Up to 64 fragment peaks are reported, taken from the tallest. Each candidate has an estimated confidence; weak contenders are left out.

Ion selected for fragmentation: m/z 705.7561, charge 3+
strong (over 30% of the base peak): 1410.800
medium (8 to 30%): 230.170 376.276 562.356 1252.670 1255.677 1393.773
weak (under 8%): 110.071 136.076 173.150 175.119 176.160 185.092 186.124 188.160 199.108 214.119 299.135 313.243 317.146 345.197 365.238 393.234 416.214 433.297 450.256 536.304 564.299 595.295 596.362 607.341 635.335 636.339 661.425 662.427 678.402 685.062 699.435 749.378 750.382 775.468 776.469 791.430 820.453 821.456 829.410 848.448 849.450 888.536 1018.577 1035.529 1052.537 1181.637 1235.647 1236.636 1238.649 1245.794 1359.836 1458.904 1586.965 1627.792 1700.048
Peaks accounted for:
  376.276 y1 +K[+229.1629]
  433.297 y2 +G
  678.402 y5 +SSA
  888.536 y7 +PL
  1245.794 y8 +K[+229.1629]
  1359.836 y9 +N
  1458.904 y10 +V
  1586.965 y12 +GA
  1700.048 y13 +L
  317.146 b3 +TTN
  416.214 b4 +V
  185.092 b2-H2O
  299.135 b3-H2O
  230.170 cleaved tag
Rank 1: TTNVLGAVNK[+229.1629]PLSSAGK[+229.1629]
Match probability: 90%
Chemical formula: C87[13C]8H165N23[15N]2O28 | Monoisotopic mass: 2114.2465 Da | Error: -0.0 ppm | Explained intensity: 22% | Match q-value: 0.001 | Species: Homo sapiens | Neutral mass: 2114.246 Da | Order not shown by the fragments: T1-N3, G6-A7, P11-L12, S13-A15

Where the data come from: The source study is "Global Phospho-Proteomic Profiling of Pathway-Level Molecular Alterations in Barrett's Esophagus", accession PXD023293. Biological source: Homo sapiens. Sample conditions: material: esophageal biopsy; multiplexed: Barrett's esophagus, paired adjacent normal and non-Barrett's control biopsies. The sample was digested using trypsin. Recorded on Q Exactive HF-X. Note that fragments of known charge are reported as if singly charged.